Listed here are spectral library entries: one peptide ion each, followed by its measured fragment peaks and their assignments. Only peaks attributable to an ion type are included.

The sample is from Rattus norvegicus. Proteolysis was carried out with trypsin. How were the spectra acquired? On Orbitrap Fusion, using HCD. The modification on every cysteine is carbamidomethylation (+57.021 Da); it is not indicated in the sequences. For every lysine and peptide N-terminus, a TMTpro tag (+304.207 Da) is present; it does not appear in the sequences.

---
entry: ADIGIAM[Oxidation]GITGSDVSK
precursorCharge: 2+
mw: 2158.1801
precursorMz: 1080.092
mz: [491.28, 661.38, 538.35, 451.32, 376.25, 637.42, 896.50, 604.36, 305.21, 348.26, 752.45, 576.37, 839.48, 1263.69, 1522.77, 878.49]
RelativeIntensity: [100, 44, 32, 29, 26, 25, 23, 22, 17, 13, 9, 8, 5, 4, 3, 3]
label: ["b2", "b4", "y2", "y1", "b1", "y3", "y6", "b3", "intact tag", "a1", "y4", "a3", "y5", "b10", "b13", "y6-H2O"]
Estimated confidence: 90%